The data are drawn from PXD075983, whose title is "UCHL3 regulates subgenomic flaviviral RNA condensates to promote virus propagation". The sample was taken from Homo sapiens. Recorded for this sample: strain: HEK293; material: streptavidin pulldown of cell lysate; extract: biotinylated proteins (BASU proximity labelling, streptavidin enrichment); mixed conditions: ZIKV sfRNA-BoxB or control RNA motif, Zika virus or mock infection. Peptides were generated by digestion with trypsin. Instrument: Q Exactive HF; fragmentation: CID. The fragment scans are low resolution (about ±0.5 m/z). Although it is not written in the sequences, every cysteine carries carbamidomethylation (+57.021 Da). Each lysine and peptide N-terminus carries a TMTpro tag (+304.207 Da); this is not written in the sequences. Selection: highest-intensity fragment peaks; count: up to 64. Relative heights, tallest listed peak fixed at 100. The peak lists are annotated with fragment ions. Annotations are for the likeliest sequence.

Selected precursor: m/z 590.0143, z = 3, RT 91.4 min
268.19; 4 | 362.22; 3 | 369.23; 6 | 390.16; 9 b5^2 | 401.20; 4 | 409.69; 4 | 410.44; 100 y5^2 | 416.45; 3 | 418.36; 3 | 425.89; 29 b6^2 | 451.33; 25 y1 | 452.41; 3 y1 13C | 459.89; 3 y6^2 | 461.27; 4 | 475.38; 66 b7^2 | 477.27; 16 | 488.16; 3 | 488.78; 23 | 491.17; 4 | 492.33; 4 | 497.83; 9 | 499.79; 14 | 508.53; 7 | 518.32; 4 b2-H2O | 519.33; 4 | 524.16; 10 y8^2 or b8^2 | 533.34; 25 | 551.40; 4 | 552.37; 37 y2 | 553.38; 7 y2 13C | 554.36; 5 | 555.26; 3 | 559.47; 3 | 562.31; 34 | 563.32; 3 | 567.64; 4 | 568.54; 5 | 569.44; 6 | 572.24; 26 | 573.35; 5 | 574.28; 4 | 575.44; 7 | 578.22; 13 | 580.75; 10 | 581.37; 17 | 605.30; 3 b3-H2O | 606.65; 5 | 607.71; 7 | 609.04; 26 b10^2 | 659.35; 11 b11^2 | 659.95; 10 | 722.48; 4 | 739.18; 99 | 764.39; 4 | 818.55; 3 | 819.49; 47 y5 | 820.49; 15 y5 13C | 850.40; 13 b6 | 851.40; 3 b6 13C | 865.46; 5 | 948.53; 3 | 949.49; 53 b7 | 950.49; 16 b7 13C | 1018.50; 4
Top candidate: ACSVGAVPGITK, 99%
Modified residues: only the fixed ones | Theoretical neutral mass: 1767.0210 Da | Matched intensity: 52% | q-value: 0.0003 | Observed mass: 1767.021 Da